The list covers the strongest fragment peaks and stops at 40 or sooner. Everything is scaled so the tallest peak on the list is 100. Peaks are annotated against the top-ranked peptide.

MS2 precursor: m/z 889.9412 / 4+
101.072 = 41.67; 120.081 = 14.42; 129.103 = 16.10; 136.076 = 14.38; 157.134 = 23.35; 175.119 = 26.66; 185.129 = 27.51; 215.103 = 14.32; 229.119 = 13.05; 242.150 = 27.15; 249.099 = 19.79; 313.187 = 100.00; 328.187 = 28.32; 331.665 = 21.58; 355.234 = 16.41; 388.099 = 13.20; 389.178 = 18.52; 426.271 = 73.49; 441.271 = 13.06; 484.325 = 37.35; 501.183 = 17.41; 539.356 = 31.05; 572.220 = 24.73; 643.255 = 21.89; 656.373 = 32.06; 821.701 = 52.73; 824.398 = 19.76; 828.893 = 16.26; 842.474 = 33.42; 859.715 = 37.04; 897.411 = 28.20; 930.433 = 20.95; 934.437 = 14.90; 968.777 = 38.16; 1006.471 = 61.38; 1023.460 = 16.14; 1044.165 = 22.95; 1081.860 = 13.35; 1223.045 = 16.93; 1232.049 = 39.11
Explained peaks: 175.12 [y1]; 331.67 [y5++]; 389.18 [y6++]; 1232.05 [y21++]; 821.70 [y21+++]; 859.72 [y22+++]; 897.41 [y23+++]; 930.43 [y24+++]; 968.78 [y25+++]; 1006.47 [y26+++]; 1044.17 [y27+++]; 1081.86 [y28+++]; 185.13 [b2]; 313.19 [b3]; 426.27 [b4]; 539.36 [b5]; 1223.05 [y21-H2O++]; 157.13 [a2]; 215.10 [internal DV]; 229.12 [internal LD]; 242.15 [internal LQ]; 328.19 [internal LDV]; 355.23 [internal LQL]; 441.27 [internal ILDV]; 101.07 [imm Q]
ID: ALQLILDVLNPETSEDENDRVVVTDDSDERR picked at isotope +1
Confidence: 0.50
Close rivals: ALQLILDVLN[Deamidated]PETSEDENDRVVVTDDSDERR, 0.40
From protein: Myb-binding protein 1A (MYBBP1A, Q9BQG0); Species: Homo sapiens

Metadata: The sample analysed here came from Homo sapiens. Sample conditions: material: kidney tissue; method: LC-MS/MS, Q Exactive HF. The protease used was trypsin. Peptide fragmentation: HCD.